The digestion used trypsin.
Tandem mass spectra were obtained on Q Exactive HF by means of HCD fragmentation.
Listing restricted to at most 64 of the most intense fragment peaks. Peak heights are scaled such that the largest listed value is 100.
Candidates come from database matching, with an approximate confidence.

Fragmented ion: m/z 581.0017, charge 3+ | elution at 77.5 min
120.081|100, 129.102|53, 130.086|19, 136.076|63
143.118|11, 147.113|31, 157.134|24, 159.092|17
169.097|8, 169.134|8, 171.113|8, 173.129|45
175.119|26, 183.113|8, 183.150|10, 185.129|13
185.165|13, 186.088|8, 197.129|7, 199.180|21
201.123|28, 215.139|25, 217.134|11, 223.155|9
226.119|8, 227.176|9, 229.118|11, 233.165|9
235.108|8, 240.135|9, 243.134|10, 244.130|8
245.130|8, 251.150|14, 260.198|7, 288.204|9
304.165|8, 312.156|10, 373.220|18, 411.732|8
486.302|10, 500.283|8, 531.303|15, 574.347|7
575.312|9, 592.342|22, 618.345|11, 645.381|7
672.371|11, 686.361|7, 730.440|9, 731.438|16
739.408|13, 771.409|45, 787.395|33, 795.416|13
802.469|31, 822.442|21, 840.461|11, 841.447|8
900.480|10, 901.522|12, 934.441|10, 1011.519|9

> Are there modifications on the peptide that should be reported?
No.

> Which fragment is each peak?
mz,ion
147.113,y1
618.345,y5
731.438,y6
802.469,y7
901.522,y8
251.150,b2
592.342,b5
739.408,b6
840.461,b7
129.102,y1-H2O
130.086,y1-NH3
244.130,y2-H2O
822.442,b7-H2O
411.732,b7-H2O++
223.155,a2
120.081,immonium F

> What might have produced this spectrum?
- HLLIDFTVALDKLDK [firm]